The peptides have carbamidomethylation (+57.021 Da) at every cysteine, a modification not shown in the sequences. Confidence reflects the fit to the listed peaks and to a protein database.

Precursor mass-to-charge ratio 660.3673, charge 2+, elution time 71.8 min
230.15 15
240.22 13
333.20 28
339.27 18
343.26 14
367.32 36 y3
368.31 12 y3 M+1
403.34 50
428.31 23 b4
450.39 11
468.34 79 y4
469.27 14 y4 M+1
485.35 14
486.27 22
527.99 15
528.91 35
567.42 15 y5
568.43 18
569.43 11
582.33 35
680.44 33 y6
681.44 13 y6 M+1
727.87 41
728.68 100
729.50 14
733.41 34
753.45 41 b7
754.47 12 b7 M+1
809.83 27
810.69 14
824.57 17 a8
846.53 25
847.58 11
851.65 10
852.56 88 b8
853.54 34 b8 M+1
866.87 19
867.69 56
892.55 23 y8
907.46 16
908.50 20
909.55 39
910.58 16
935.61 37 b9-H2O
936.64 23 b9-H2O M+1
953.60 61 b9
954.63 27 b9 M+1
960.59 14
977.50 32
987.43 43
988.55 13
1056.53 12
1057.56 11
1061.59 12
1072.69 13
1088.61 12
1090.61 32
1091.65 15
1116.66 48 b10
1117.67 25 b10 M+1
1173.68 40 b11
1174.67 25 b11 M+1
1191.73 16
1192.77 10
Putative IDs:
1. TGIRPDLVTYGK (prob. 0.99)
Molecular formula: C59H98N16O18; Calculated mass: 1318.7245 Da; Share of listed intensity explained: 43%; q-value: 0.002; Species: Bdellovibrio bacteriovorus; Stretches of unproven order: T1-R4, P5-D6

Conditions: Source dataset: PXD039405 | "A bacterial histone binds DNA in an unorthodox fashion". Protease used: trypsin. The method of fragmentation was CID. Fragment m/z values are accurate only to about 0.5.